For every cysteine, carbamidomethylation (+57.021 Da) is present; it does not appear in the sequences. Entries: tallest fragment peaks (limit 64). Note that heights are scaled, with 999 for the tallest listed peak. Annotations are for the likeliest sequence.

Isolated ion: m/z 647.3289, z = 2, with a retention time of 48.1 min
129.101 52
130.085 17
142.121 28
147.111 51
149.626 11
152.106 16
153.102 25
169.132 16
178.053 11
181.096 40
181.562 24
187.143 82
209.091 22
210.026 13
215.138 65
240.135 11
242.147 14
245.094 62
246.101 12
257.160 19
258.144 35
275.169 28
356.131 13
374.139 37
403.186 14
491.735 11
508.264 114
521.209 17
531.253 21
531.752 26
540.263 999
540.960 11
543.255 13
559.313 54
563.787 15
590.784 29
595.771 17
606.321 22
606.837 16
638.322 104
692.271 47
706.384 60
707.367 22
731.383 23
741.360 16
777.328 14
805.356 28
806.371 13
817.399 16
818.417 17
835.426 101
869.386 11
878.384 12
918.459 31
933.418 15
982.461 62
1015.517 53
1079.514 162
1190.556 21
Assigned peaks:
147.111 y1
275.169 y2
559.313 y5
706.384 y6
835.426 y7
982.461 y8
491.735 y8(2+)
1079.514 y9
540.263 y9(2+)
590.784 y10(2+)
215.138 b2
129.101 y1-H2O
130.085 y1-NH3
257.160 y2-H2O
258.144 y2-NH3
918.459 y8-CH4SO
1015.517 y9-CH4SO
508.264 y9-CH4SO(2+)
531.253 y9-H2O(2+)
531.752 y9-NH3(2+)
187.143 a2
638.322 precursor-H2O(2+)
242.147 int. LQ
245.094 int. PM(ox)
374.139 int. PM(ox)E
692.271 int. PM(ox)EFGN
Possible sequences: {"LTPM(ox)EFGNLQK": 0.99}
Backbone bonds with an ion: 8 of 10; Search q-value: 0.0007; Protein match: Mucin-5AC (MUC5AC, P98088); Order taken from the database: G7-L9

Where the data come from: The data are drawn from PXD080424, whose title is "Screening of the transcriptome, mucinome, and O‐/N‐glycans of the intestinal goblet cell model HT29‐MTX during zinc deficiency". Source organism: Homo sapiens. Digestion was done with trypsin. The peptide ions were fragmented by HCD; the mass spectrometer was Orbitrap Eclipse.